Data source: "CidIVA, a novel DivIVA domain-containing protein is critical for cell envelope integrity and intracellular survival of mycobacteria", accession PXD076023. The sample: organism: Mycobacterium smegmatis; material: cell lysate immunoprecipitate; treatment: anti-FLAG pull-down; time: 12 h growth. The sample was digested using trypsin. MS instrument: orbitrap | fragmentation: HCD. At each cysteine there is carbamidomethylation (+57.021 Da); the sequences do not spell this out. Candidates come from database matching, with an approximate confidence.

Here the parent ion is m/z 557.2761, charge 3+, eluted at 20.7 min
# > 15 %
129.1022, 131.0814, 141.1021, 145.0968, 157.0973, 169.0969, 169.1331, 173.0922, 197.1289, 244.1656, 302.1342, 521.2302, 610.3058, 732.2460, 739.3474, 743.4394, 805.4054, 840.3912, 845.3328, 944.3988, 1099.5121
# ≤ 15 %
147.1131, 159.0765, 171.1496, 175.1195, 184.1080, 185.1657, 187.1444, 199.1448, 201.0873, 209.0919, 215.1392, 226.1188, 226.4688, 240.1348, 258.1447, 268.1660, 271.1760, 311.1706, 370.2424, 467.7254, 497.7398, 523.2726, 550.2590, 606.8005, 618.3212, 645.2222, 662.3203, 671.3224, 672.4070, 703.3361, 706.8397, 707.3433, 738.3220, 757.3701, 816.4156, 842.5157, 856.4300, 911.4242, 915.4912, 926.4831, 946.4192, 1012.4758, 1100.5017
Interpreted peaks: [(175.1195, "y1"), (523.2726, "y4"), (610.3058, "y5"), (739.3474, "y6"), (840.3912, "y7"), (911.4242, "y8"), (1012.4758, "y9"), (1099.5121, "y10"), (550.2590, "y10(2+)"), (606.8005, "y11(2+)"), (671.3224, "y12(2+)"), (706.8397, "y13(2+)"), (757.3701, "y14(2+)"), (157.0973, "b2"), (258.1447, "b3"), (497.7398, "y9-H2O(2+)"), (662.3203, "y12-H2O(2+)"), (240.1348, "b3-H2O"), (311.1706, "b4-H2O"), (129.1022, "a2"), (302.1342, "internal-TAE"), (707.3433, "y13(2+) iso1")]
Match: GVTAEISTATESPNHR, high, 99%
Modifications: none
Elemental formula: C68H112N22O27
Error: -0.2 ppm
Bond coverage: 12 of 15
Measured neutral mass: 1668.806 Da
Residues whose order the peaks leave open: G1-V2, P13-H15